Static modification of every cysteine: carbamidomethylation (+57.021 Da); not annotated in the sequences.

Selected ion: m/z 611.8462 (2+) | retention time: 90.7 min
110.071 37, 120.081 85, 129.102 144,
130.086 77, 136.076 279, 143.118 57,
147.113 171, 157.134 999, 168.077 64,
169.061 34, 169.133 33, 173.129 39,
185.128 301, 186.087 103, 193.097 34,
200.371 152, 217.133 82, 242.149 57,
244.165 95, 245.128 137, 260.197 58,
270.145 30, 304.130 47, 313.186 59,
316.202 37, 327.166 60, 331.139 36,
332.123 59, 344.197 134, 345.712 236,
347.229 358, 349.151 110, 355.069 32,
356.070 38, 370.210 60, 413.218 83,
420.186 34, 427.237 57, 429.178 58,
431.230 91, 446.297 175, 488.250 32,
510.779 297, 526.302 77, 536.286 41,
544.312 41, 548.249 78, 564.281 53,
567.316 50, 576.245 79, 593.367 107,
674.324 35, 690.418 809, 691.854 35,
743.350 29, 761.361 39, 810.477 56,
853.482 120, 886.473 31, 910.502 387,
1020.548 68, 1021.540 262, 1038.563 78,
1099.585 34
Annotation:
- 120.081: imm. F
- 129.102: y1-18
- 130.086: y1-17
- 136.076: imm. Y
- 147.113: y1
- 157.134: a2
- 185.128: b2
- 186.087: QG internal
- 217.133: PF-28 internal
- 242.149: IQ internal
- 245.128: PF internal
- 260.197: y2
- 313.186: b3
- 344.197: PFV internal
- 345.712: y6^2+
- 347.229: y3
- 349.151: QGY internal
- 370.210: b4
- 431.230: PFVS internal
- 446.297: y4
- 510.779: y9-18^2+
- 544.312: PFVSL internal
- 567.316: y10-18^2+
- 593.367: y5
- 690.418: y6
- 853.482: y7
- 910.502: y8
- 1020.548: y9-18
- 1021.540: y9-17
- 1038.563: y9
Proposed sequence: AIQGYPFVSLK
Match confidence: confident
Modifications: none | Calculated mass: 1221.6758 Da | Observed mass: 1221.678 Da | Order not fixed by the main ion series: A1-I2

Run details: The biological material was derived from Tenebrio molitor. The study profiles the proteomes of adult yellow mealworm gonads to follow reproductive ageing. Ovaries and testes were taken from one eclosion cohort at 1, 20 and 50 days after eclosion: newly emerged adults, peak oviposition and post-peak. Sample conditions: material: ovary; time: 1 days post-eclosion. The digesting enzyme was trypsin. These are HCD spectra acquired on Q Exactive HF.